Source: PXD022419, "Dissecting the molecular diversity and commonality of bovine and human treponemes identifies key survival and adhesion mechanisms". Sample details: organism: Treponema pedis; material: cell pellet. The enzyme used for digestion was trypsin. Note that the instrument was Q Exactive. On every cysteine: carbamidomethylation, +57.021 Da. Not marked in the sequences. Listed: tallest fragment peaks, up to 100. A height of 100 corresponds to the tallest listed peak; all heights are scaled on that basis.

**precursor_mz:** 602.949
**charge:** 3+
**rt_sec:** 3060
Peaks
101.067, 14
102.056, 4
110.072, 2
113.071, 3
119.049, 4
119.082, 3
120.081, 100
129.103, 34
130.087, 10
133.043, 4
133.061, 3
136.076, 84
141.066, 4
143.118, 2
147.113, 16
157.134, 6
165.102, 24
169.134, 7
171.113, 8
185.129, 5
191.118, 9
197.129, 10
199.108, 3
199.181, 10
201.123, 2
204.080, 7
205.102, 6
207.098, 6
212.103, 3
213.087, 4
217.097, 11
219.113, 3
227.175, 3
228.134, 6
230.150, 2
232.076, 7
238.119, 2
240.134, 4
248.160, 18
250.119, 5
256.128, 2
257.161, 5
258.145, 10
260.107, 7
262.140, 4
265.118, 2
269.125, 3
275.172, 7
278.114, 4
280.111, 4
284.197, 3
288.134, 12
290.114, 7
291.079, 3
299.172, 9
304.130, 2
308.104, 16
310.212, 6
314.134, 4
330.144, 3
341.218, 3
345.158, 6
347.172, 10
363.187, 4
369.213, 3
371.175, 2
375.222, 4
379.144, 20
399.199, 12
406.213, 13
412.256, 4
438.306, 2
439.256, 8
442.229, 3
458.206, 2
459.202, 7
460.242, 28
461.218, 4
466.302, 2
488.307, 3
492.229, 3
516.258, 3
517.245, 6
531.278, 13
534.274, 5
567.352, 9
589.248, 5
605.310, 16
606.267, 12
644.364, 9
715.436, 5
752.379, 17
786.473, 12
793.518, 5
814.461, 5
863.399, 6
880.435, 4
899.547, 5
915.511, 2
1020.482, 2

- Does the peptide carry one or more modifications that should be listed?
  None.

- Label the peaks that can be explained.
  Imm-F (120.081); Imm-Y (136.076); y1-H2O (129.103); b3 (379.144); y6 (752.379); y5 (605.310); b2 (308.104); y1 (147.113); y3 (406.213); b5 (606.267); y2-NH3 (258.145); y1-NH3 (130.087); int QFA (347.172); int ALN (299.172); int FA-CO (191.118); int CALN (459.202); y2 (275.172); int CA-CO (204.080); int QM (260.107); int CA (232.076); int CAL (345.158); int AL-CO (157.134); int LN (228.134); y7-NH3 (863.399); y4-NH3 (517.245); int AL (185.129); y2-H2O (257.161); int NY-CO (250.119); b5-NH3 (589.248); y4 (534.274); Imm-C(cam) (133.043); int NY (278.114); a2 (280.111); y7 (880.435); y4-H2O (516.258); b4 (492.229); int FA (219.113); y9-H2O (1020.482)

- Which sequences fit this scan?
  FCALNYGTQFAQMQK
Est. probability: 0.99
Further peaks fit a co-eluting peptide: IIKPVLEPTGLLAPDTK (3+), giving b2 (227.175); y2 (248.160); y3 (363.187); y4 (460.242); y5 (531.278); y6 (644.364); b7 (793.518); y9 (915.511)